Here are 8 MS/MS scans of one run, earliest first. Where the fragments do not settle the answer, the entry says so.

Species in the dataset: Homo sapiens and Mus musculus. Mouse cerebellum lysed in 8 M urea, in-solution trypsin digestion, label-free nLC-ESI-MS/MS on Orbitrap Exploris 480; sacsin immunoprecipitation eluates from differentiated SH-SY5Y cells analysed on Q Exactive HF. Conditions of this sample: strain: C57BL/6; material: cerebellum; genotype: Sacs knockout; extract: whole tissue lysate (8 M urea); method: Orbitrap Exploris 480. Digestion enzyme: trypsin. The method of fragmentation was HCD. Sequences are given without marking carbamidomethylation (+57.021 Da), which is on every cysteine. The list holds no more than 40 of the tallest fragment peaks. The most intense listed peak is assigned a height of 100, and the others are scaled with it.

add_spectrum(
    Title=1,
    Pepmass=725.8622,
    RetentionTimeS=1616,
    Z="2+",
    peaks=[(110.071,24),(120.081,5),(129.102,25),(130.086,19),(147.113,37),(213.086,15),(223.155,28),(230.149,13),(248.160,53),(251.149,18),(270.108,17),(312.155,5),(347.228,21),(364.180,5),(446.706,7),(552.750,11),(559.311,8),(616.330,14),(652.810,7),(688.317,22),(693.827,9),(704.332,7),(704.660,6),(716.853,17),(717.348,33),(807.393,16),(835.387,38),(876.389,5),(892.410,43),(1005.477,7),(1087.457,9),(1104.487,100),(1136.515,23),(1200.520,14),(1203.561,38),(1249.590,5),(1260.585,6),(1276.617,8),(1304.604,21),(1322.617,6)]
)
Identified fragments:
120.081,imm. F
129.102,y1-H2O
130.086,y1-NH3
147.113,y1
213.086,int PD
230.149,y2-H2O
248.160,y2
270.108,int GPD
312.155,int PDV
347.228,y3
446.706,b8++
552.750,b10++
559.311,y5
616.330,y6
652.810,b12++
688.317,b6
716.853,p-H2O++
717.348,p-NH3++
807.393,a7
835.387,b7
892.410,b8
1087.457,b10-NH3
1104.487,b10
1203.561,b11
1276.617,a12
1304.604,b12
Top hit: RGVSCQFGPDVTK
Confidence: 90%
Modified residues: only the fixed ones | Calculated monoisotopic mass: 1449.7034 Da | Precursor mass error: +4.4 ppm | Matched intensity: 79% | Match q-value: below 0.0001

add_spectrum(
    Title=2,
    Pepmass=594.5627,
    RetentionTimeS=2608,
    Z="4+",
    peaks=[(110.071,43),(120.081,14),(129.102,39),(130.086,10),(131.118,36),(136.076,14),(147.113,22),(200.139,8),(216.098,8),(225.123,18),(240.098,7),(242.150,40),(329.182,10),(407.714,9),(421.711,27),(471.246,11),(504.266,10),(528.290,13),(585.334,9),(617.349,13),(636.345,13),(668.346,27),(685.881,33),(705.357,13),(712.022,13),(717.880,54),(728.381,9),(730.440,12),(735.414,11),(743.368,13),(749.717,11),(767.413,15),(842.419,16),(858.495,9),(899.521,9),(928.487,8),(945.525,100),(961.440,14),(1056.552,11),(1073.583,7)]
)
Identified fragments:
110.071,imm. H
120.081,imm. F
136.076,imm. Y
329.182,int VAGT
421.711,b7++
471.246,b8++
636.345,y12-CH4SO++
668.346,y12++
685.881,y13-CH4SO++
705.357,b6
712.022,y19+++
717.880,y13++
735.414,y14-CH4SO++
749.717,y20+++
767.413,y14++
842.419,b7
928.487,y17++
945.525,y8-CH4SO
Top hit: KLDYGQHVVAGTPGRVFDM(ox)IR
Confidence: 90%
Modified residues: oxidation on M19 | Calculated monoisotopic mass: 2374.2216 Da | Precursor mass error: +0.0 ppm | Matched intensity: 57% | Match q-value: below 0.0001

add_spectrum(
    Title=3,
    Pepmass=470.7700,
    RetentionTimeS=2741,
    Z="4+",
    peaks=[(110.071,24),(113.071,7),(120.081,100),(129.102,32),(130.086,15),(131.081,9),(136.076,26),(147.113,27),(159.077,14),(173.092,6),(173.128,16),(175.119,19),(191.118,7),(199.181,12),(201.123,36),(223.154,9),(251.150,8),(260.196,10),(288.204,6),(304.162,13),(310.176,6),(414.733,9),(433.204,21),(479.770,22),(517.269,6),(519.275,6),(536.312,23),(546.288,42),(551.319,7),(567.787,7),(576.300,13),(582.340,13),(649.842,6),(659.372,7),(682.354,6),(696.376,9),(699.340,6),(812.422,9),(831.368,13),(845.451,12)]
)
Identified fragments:
129.102,y1-H2O
130.086,y1-NH3
147.113,y1
201.123,a2
260.196,y2
479.770,y8++
536.312,y9++
551.319,y14+++
696.376,b6
845.451,y7
Top hit: DLKPQNLLINERGELK
Confidence: 90%
Modified residues: none | Calculated monoisotopic mass: 1879.0527 Da | Precursor mass error: -1.0 ppm | Matched intensity: 30% | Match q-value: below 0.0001

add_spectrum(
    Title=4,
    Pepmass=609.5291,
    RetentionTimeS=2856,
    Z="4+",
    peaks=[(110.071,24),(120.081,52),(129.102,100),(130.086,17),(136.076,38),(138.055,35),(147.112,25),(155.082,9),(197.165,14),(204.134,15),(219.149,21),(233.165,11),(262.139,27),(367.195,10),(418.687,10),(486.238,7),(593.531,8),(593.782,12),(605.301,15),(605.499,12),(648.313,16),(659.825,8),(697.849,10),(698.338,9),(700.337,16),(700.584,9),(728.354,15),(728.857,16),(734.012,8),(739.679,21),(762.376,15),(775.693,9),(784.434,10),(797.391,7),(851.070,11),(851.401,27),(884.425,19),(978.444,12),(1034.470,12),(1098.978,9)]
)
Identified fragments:
129.102,y1-H2O
130.086,y1-NH3
136.076,imm. Y
147.112,y1
262.139,y2
593.531,p-CH4SO++++
593.782,p-CH4SO++++ isotope
648.313,y11++
697.849,y12++
Top hit: AMQDRYM(ox)EVSGNLRDLYDDK
Confidence: 55%
Lower-ranked matches: AM(ox)QDRYMEVSGNLRDLYDDK [35%]

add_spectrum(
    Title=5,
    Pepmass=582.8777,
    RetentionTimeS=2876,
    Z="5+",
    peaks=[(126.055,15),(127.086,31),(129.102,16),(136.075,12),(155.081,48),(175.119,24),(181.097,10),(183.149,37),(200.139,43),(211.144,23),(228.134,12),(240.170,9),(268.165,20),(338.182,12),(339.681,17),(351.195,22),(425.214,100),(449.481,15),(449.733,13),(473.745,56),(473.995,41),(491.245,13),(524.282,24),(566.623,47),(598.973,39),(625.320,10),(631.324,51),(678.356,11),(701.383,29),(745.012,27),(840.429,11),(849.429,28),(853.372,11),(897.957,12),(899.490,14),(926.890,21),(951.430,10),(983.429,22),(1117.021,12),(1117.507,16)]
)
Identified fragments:
127.086,a2
136.075,imm. Y
155.081,b2
175.119,y1
240.170,a3
268.165,b3
338.182,y2
339.681,y6++
425.214,y3
524.282,y4
678.356,y6
745.012,b19+++
1117.021,b19++
Top hit: GPILMELQTYRYHGHSM(ox)SDPGVSYR
Confidence: 60%
Lower-ranked matches: GPILM(ox)ELQTYRYHGHSMSDPGVSYR [30%]

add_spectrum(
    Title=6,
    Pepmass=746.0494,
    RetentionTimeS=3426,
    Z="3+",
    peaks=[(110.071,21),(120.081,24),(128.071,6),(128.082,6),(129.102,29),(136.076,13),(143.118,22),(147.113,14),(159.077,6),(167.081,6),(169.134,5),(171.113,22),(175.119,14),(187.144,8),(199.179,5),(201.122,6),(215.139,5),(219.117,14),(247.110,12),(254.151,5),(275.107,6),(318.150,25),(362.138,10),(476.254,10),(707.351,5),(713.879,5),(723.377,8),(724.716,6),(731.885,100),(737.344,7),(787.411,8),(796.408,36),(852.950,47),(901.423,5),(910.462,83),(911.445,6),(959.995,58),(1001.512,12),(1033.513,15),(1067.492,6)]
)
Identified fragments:
136.076,imm. Y
143.118,a2
159.077,int GT
171.113,b2
175.119,y1
201.122,int TV
219.117,int VM(ox)-CO
247.110,int VM(ox)
254.151,b3-CH4SO
318.150,b3
362.138,int M(ox)VD
476.254,y8++
724.716,p-CH4SO+++
731.885,y13++
796.408,y14++
852.950,y15++
910.462,y16++
959.995,y17++
1001.512,y18-CH4SO++
1033.513,y18++
Top hit: AVM(ox)VDLEPTVVDEVRAGTYR
Confidence: 90%
Modified residues: oxidation on M3 | Calculated monoisotopic mass: 2235.1205 Da | Precursor mass error: +2.6 ppm | Matched intensity: 74% | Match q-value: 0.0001 | Protein: Tubulin alpha-8 chain (Tuba8, Q9JJZ2)

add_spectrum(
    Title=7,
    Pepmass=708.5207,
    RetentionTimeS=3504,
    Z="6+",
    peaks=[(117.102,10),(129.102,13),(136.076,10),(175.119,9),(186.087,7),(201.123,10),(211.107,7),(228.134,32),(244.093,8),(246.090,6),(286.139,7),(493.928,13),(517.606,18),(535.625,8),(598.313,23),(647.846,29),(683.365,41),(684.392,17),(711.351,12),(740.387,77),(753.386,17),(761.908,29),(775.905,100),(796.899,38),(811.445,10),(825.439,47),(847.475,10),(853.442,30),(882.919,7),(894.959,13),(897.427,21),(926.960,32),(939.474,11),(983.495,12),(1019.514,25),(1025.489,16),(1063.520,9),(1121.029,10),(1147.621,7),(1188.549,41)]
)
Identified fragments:
136.076,imm. Y
175.119,y1
186.087,int AN
201.123,int LS
244.093,int DGA
286.139,int DVA
493.928,b14+++
517.606,b15+++
598.313,b11++
647.846,b12++
683.365,b13++
740.387,b14++
753.386,y14++
775.905,b15++
796.899,y15++
825.439,b16++
847.475,y7
853.442,y16++
894.959,y17-CH4SO++
926.960,y17++
983.495,y18++
1019.514,y9
1063.520,y19++
1121.029,y20++
1147.621,y10
Top hit: KPRPTRAEGSDVANAVLDGADCIM(ox)LSGETAKGDYPLEAVR
Confidence: 90%
Modified residues: oxidation on M24 | Calculated monoisotopic mass: 4245.0794 Da | Precursor mass error: +0.3 ppm | Matched intensity: 71% | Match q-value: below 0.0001

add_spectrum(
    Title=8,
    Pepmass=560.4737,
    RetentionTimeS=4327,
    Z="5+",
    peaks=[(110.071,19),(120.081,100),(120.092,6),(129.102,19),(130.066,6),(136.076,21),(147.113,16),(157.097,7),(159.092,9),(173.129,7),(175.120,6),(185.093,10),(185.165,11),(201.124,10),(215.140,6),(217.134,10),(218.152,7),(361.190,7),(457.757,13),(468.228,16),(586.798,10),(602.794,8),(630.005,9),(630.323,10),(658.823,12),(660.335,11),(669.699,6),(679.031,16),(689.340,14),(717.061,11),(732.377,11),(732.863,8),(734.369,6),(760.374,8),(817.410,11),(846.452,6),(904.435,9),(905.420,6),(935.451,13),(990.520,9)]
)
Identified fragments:
120.081,imm. F
129.102,y1-H2O
147.113,y1
159.092,imm. W
201.124,y2-NH3
218.152,y2
361.190,int NFV
658.823,b12++
689.340,y6
732.863,y14-H2O++
760.374,y7
817.410,y8
904.435,y9
990.520,b9
Top hit: SGPFGQIFRPDNFVFGQSGAGNNWAK
Confidence: 90%
Modified residues: none | Calculated monoisotopic mass: 2797.3361 Da | Precursor mass error: -1.4 ppm | Matched intensity: 48% | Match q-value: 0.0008